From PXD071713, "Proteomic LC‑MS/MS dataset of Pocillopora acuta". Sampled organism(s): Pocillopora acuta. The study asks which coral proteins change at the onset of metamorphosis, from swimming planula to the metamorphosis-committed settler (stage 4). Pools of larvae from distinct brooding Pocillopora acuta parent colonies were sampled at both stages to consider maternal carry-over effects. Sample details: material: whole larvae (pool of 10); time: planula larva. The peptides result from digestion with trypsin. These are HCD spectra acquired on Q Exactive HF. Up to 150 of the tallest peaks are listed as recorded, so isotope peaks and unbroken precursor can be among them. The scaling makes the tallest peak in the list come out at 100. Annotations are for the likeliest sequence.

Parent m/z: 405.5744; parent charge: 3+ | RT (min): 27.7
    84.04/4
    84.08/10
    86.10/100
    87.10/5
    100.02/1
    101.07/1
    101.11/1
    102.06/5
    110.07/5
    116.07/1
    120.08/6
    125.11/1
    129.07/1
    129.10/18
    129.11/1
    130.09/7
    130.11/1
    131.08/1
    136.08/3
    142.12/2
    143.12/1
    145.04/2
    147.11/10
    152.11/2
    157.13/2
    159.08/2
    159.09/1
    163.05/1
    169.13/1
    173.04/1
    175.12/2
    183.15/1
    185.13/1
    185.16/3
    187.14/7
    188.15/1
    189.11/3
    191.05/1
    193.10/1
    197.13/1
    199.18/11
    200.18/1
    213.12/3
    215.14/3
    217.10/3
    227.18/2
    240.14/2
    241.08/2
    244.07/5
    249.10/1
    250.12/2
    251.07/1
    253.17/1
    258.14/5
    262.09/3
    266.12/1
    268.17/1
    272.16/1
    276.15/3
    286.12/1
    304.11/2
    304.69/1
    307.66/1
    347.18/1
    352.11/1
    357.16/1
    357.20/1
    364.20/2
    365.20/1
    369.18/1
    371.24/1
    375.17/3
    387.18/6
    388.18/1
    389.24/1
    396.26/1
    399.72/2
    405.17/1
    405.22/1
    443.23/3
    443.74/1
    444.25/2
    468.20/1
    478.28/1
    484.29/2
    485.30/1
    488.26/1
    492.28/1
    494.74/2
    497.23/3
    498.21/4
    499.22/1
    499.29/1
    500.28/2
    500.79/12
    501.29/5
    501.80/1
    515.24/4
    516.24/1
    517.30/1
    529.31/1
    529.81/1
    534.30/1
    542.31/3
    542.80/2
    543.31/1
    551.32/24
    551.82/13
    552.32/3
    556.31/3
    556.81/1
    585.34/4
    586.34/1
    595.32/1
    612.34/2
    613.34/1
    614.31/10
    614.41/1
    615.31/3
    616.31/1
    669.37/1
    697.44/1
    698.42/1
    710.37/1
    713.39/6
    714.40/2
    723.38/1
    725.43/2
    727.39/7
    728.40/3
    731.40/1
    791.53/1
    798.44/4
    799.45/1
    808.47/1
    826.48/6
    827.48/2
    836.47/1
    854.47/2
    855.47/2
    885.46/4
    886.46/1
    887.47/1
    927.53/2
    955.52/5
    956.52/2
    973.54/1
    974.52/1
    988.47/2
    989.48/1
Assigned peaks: immonium E-H2O at 84.04, immonium K-NH3 at 84.08, immonium L/I at 86.10, immonium L/I isotope at 87.10, immonium Q at 101.07, immonium K at 101.11, immonium E at 102.06, y1-H2O at 129.10, immonium R at 129.11, y1-NH3 at 130.09, y1-H2O isotope at 130.11, y1 at 147.11, a2 at 187.14, a2 isotope at 188.15, b2-H2O at 197.13, b2 at 215.14, y2-H2O at 258.14, y2 at 276.15, y5-H2O²⁺ at 307.66, TLR internal at 371.24, y3 at 389.24, y7²⁺ at 444.25, LRVD internal at 484.29, y8-NH3²⁺ at 492.28, y4-H2O at 499.29, y8²⁺ at 500.79, y8²⁺ isotope at 501.29, y8²⁺ 2nd isotope at 501.80, y4 at 517.30, y9-H2O²⁺ at 542.31, y9-NH3²⁺ at 542.80, y9²⁺ at 551.32, y9²⁺ isotope at 551.82, y9²⁺ 2nd isotope at 552.32, b6 at 698.42, y6 at 731.40, b7-H2O at 808.47, b7 at 826.48, b7 isotope at 827.48
Best match: LTLRVDQLEK (50%) / LTLRVDQIEK (50%)
Mass alone cannot separate the I and L versions.